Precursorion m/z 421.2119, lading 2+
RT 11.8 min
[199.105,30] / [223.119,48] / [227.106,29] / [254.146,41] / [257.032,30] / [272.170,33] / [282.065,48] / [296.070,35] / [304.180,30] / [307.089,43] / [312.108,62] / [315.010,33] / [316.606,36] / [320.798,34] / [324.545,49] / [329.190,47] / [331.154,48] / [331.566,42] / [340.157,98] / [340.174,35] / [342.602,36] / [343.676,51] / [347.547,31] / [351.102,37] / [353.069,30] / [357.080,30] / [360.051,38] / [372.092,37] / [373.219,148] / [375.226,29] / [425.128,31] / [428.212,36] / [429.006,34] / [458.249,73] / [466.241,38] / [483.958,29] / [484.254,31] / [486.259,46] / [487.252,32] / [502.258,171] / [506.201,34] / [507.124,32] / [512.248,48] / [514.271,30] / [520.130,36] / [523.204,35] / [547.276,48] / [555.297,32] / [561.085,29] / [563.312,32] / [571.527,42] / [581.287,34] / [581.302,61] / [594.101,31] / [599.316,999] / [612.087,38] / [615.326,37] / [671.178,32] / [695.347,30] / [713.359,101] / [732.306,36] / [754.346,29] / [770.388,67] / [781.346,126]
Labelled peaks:
272.17: y2 +PR
373.22: y3 +T
502.26: y4 +E
599.32: y5 +P
713.36: y6 +N
770.39: y7 +G
340.16: b4
484.25: y4-H2O
581.30: y5-H2O
695.35: y6-H2O
Proposed peptide: AGNPETPR (99%)
Modifications: none
Formula: C34H56N12O13
Monoisotopic mass: 840.4090 Da
Precursor error: +0.3 ppm
Matched intensity: 45%
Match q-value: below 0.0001
Species: Caulobacter vibrioides
Residues whose order the peaks leave open: P7-R8

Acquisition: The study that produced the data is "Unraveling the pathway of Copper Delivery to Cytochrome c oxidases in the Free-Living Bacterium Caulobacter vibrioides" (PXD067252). Sample source (organism): Caulobacter vibrioides NA1000. Conditions of this sample: strain: NA1000; material: whole cells. Protein digestion was performed with trypsin. The peptides were measured on timsTOF Pro.